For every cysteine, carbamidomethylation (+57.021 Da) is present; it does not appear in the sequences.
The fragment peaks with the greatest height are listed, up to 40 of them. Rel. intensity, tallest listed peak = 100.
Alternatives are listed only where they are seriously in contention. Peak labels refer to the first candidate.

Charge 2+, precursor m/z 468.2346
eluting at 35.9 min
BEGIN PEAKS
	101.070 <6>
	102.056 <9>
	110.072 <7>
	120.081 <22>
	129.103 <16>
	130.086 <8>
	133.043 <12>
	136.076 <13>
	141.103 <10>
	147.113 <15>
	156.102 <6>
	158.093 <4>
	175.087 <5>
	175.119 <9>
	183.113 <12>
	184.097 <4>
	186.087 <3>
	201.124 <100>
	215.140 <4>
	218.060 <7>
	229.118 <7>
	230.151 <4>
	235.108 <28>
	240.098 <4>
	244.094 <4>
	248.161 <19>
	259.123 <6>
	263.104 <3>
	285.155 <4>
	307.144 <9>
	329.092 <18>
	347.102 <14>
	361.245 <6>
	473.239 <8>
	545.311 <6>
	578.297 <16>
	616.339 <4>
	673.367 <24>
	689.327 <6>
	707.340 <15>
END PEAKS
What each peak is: y1 +R = 175.119; y4 +IQE = 545.311; y5 +A = 616.339; y6 +G = 673.367; b2 +DF = 263.104; y1-NH3 = 158.093; a2 = 235.108; imm Q = 101.070; imm E = 102.056; imm F = 120.081
Peptide: DFGAIQER, probability 0.85; DLEGCLTK, probability 0.10
PTMs: none | Molecular formula: C40H62N12O14 | Calculated monoisotopic mass: 934.4508 Da | Measured neutral mass: 934.455 Da

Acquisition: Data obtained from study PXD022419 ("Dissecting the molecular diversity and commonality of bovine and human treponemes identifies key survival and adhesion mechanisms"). The sample: material: cell pellet. For digestion, trypsin was used. Measured on Q Exactive.